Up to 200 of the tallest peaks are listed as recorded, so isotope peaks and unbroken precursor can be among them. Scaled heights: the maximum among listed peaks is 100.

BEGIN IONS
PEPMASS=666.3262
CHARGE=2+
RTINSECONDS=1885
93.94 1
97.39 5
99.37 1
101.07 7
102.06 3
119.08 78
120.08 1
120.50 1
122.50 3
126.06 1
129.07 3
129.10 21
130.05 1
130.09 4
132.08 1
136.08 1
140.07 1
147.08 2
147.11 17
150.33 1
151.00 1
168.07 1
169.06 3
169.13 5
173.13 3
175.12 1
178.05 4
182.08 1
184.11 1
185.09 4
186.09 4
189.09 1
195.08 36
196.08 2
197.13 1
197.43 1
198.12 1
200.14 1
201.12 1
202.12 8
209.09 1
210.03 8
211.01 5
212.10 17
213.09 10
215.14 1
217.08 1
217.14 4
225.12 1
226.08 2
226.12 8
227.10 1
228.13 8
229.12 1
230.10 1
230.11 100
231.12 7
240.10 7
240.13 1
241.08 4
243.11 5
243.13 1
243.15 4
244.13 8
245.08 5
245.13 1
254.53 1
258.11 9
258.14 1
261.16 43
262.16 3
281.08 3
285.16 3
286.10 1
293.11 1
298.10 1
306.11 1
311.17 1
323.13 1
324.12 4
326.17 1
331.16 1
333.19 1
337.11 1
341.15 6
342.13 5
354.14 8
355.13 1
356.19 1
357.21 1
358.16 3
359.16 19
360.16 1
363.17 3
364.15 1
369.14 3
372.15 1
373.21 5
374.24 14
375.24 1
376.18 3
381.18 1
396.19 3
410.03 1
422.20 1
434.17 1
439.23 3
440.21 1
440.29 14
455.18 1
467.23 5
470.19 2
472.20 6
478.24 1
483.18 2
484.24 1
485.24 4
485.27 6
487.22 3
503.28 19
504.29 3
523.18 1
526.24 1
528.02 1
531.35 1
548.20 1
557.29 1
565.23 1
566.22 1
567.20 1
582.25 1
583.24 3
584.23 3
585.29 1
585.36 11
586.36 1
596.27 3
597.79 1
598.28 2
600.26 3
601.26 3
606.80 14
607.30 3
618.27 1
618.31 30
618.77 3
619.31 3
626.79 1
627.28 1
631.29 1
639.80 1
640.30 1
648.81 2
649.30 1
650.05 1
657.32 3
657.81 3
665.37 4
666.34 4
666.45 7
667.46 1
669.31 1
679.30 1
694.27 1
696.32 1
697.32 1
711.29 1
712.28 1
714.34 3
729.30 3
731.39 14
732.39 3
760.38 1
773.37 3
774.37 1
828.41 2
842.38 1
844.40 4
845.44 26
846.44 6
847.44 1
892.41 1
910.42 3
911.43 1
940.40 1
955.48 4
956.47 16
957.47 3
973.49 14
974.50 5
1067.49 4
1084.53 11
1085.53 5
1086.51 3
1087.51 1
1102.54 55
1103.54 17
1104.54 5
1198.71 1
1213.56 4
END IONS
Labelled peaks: y1 147.11 | y2 261.16 | y3 374.24 | y4 503.28 | y5 618.31 | y6 731.39 | y7 845.44 | y8 973.49 | y9 1102.54 | b2 230.11 | b3 359.16 | b4 487.22 | b5 601.26 | b6 714.34 | y1-H2O 129.10 | y1-NH3 130.09 | y2-H2O 243.15 | y2-NH3 244.13 | y3-NH3 357.21 | y4-H2O 485.27 | y7-NH3 828.41 | y8-H2O 955.48 | y8-NH3 956.47 | y8-H2O++ 478.24 | y9-H2O 1084.53 | y10-NH3 1213.56 | y10-H2O++ 606.80 | b2-H2O 212.10 | b2-NH3 213.09 | b3-H2O 341.15 | b3-NH3 342.13 | b4-NH3 470.19 | b5-NH3 584.23 | b6-NH3 697.32 | b8-H2O 940.40 | a2 202.12 | a3 331.16 | precursor-H2O++ 657.32 | precursor-NH3++ 657.81 | NL-CO internal 200.14 | LD-CO internal 201.12 | EI-CO internal 215.14 | DE-CO internal 217.08 | EI-H2O internal 225.12 | NL internal 228.13 | LD internal 229.12 | QE-H2O internal 240.10 | QN internal 243.11 | EI internal 243.13 | DE internal 245.08 | QE internal 258.11 | EQN-H2O internal 354.14 | QNL internal 356.19 | LDE internal 358.16 | EQN internal 372.15 | NLDE internal 472.20 | EQNL internal 485.24 | Imm-Q 101.07 | Imm-E 102.06 | b2 M+1 231.12 | y2-NH3 M+1 245.13 | y2 M+1 262.16 | b3 M+1 360.16 | y3 M+1 375.24 | y4 M+1 504.29 | y10-H2O++ M+1 607.30 | y5 M+1 619.31 | y6 M+1 732.39 | y7 M+1 846.44 | y7 M+2 847.44 | y8-NH3 M+1 957.47 | y8 M+1 974.50 | y9-H2O M+1 1085.53 | y9 M+1 1103.54 | y9 M+2 1104.54
Interpretation: TQEQNLDEINK (almost certain)
Elemental formula: C54H90N16O23; Calculated mass: 1330.6365 Da; Share of listed intensity explained: 64%; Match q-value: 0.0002; Protein match: EF-hand domain-containing protein (PLOB_00001529, A0ABN8Q2R1); Position in protein: 18-28; Organism: Porites lobata; Measured neutral mass: 1330.638 Da; Order not shown by the fragments: T1-Q2

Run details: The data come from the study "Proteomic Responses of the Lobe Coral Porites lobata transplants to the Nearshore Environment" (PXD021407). Sampled organism(s): Porites lobata. Reciprocal transplant experiment with lobe coral colonies from a polluted nearshore site and a less polluted offshore site, testing whether the populations are locally adapted. Fragments of three colonies per population were back- or cross-transplanted for 30 days (4 origin-by-site treatments) and the coral host proteome was compared. Experimental condition: material: coral fragment; extract: host S9 post-mitochondrial protein fraction, tryptic digest. The proteins underwent trypsin digestion. Recorded with HCD fragmentation (instrument: Q Exactive).